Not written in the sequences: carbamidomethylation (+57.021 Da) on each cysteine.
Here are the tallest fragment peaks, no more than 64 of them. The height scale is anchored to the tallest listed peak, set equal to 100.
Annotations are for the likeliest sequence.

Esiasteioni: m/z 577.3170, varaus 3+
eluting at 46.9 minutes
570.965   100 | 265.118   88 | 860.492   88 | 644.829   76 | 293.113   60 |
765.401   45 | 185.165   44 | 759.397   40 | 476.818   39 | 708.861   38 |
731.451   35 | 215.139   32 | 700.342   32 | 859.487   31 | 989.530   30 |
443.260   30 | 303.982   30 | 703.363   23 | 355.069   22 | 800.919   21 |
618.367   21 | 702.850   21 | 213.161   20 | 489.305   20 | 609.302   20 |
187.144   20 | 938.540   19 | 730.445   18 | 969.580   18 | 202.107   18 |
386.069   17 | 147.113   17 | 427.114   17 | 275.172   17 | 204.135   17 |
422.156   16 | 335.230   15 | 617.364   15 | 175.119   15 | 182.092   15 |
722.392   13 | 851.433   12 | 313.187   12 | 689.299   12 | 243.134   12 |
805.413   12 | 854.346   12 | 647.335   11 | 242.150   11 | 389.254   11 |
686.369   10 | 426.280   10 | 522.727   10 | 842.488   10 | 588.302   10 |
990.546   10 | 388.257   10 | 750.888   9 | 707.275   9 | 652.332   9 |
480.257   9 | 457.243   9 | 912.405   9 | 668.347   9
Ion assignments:
175.119,y1 +R
668.347,y5
805.413,y6 +H
588.302,y9^2 +EQL
652.332,y10^2 +Q
702.850,y11^2 +T
759.397,y12^2 +L
213.161,b2 +LV
750.888,y12-NH3^2
185.165,a2
Shortlist: {"LVLTQEQLHQLHDR": "90%"}
PTMs: none | Monoisotopic mass: 1728.9271 Da | Precursor error: +1.2 ppm | Explained intensity: 12% | Cleavages seen: 7 of 13 | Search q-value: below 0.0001
Probable co-eluting peptide: YEELQTLAGK, 2+, precursor 576.30. Ions: y1 147.113, y2 204.135, y3 275.172, b2 293.113, y4 388.257, b3 422.156, y5 489.305, y6 617.364, y7 730.445, y8 859.487

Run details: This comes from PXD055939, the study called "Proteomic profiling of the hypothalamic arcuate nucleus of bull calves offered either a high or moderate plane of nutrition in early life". The sample material stems from Bos taurus. The study asks how a high versus moderate plane of nutrition from 2 to 12 weeks of age affects the proteome of the hypothalamic arcuate nucleus in dairy bull calves, in the context of earlier reproductive development. Arcuate nucleus tissue was collected at 12 weeks of age from calves in both diet groups and analysed by label-free proteomics, alongside miRNA and mRNA sequencing. The sample: material: hypothalamic arcuate nucleus. The proteins were cleaved with trypsin. Setup: Q Exactive HF, HCD.